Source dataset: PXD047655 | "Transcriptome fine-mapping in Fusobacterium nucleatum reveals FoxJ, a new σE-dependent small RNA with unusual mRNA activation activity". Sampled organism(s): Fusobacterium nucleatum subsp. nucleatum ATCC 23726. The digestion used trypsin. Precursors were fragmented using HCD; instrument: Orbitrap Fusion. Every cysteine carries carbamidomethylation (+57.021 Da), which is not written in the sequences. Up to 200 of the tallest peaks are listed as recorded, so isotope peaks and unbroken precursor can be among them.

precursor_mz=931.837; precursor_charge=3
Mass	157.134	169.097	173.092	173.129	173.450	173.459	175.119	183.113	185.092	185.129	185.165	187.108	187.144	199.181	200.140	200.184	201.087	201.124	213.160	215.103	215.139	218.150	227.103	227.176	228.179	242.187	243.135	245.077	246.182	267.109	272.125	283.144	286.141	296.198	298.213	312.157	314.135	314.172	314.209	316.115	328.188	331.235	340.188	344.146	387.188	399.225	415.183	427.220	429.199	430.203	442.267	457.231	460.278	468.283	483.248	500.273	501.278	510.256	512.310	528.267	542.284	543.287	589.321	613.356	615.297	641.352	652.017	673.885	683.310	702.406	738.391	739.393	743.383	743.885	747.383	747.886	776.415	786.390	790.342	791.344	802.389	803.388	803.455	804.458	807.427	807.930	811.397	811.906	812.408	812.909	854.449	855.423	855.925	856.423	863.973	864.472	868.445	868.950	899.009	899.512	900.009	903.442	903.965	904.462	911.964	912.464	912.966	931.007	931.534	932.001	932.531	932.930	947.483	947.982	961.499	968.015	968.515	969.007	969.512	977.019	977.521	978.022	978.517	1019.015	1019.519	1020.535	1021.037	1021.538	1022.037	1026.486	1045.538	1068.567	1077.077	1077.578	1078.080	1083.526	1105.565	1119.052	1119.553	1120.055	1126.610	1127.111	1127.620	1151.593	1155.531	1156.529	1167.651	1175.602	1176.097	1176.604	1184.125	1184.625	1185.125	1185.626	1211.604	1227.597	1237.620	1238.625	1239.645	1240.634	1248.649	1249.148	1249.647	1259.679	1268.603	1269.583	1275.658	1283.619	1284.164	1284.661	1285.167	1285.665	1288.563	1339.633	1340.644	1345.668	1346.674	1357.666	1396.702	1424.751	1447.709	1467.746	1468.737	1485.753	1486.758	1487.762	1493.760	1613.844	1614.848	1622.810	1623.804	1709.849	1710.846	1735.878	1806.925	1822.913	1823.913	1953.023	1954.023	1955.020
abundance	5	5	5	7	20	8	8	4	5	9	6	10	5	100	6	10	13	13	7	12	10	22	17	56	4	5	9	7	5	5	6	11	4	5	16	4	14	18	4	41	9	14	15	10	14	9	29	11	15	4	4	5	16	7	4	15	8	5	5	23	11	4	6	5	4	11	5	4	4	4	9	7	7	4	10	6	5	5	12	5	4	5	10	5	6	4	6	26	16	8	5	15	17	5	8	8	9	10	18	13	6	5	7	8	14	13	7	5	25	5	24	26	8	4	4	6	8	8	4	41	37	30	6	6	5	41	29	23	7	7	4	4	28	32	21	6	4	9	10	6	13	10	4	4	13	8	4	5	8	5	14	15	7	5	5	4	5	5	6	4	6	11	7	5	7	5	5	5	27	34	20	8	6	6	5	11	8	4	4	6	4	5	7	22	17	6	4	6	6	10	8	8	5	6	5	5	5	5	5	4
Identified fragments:
IA-CO internal	157.134
PA internal	169.097
AE-CO internal	173.092
SP internal	185.092
IA internal	185.129
VL-CO internal	185.165
DV-CO internal	187.108
TL-CO internal	187.144
a2+	199.181
y2-H2O+	200.140
a2+ M+1	200.184
AE internal	201.087
y2-NH3+	201.124
VL internal	213.160
DV internal	215.103
TL internal	215.139
y2+	218.150
PE internal	227.103
b2+	227.176
b2+ M+1	228.179
IK internal	242.187
EI internal	243.135
ED internal	245.077
b3+	298.213
SPE internal	314.135
IAE internal	314.172
y3-NH3+	314.209
AED internal	316.115
DVL internal	328.188
y3+	331.235
PEI internal	340.188
EDV internal	344.146
AEDV internal	415.183
LSPE internal	427.220
IAED internal	429.199
IAED internal M+1	430.203
y4-H2O+	442.267
EDVL internal	457.231
y4+	460.278
PEIK internal	468.283
b5+	542.284
b5+ M+1	543.287
y5+	589.321
a6+	613.356
b6+	641.352
PAREND internal	683.310
y6+	702.406
y13++	743.383
y13++ M+1	743.885
y7+	803.455
y7+ M+1	804.458
y14++	807.427
y14++ M+1	807.930
y15++	863.973
y15++ M+1	864.472
y17-H2O++	968.015
y17-H2O++ M+1	968.515
y17++	977.019
y17++ M+1	977.521
y17++ M+2	978.022
y17++ M+3	978.517
y18++	1020.535
y18++ M+1	1021.037
y18++ M+2	1021.538
y18++ M+3	1022.037
y19-NH3++	1068.567
y19++	1077.077
y19++ M+1	1077.578
y19++ M+2	1078.080
y20++	1126.610
y20++ M+1	1127.111
y20++ M+2	1127.620
y21++	1184.125
y21++ M+1	1184.625
y21++ M+2	1185.125
y21++ M+3	1185.626
y22-H2O++	1239.645
y22++	1248.649
y22++ M+1	1249.148
y22++ M+2	1249.647
y23-NH3++	1275.658
y23++	1284.164
y23++ M+1	1284.661
y23++ M+2	1285.167
y23++ M+3	1285.665
y13-H2O+	1467.746
y13-NH3+	1468.737
y13+	1485.753
y13+ M+1	1486.758
y13+ M+2	1487.762
y14+	1613.844
y14+ M+1	1614.848
y17+	1953.023
y17+ M+1	1954.023
y17+ M+2	1955.020
Possible sequences:
1. IIAEDVLSPEIKPARENDTLEEIAK, probability 0.99
Modifications: none | Share of listed intensity explained: 60% | Bond coverage: 16 of 24 | Protein: CBS domain protein (HMPREF0397_1783, D5REZ8) | Residues: 163-187 | Taxon: Fusobacterium nucleatum | Observed mass: 2792.489 Da | Residues the ladder does not order: P9-E10, P13-D18, A24-K25